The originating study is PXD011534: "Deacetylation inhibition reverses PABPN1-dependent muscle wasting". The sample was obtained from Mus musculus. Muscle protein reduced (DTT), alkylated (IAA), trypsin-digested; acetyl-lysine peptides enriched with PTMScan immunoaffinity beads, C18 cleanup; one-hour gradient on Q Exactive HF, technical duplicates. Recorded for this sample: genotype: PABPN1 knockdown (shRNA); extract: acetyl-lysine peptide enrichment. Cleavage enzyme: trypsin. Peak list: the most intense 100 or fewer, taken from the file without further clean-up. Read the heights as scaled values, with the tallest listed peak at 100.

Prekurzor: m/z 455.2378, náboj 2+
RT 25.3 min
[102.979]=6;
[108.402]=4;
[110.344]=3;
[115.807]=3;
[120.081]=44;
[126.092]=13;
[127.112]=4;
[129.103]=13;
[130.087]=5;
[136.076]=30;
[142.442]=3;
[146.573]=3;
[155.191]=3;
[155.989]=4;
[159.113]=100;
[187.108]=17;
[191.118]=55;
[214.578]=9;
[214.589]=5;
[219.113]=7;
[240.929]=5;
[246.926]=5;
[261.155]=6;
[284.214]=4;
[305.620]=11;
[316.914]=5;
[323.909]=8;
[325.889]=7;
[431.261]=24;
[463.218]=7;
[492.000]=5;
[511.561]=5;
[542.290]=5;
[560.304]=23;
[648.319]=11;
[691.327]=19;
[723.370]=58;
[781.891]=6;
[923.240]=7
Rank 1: SVYEK(ac)NK
Conf.: 98%
Other contenders: nothing close
PTMs: acetylation on K5
Molecular formula: C40H64N10O14
Monoisotopic mass: 908.4603 Da
Error: +0.8 ppm
Share of listed intensity explained: 55%
Bonds covered: 4 of 6
Taxon: Mus musculus
Precursor neutral mass: 908.461 Da
Fragment assignments: 126.092 is imm(K(ac)-NH3); 129.103 is y(1)-H2O; 130.087 is y(1)-NH3; 136.076 is imm(Y); 159.113 is a(2); 187.108 is b(2); 261.155 is y(2); 431.261 is y(3); 463.218 is int. YEK(ac); 542.290 is y(4)-H2O; 560.304 is y(4); 723.370 is y(5)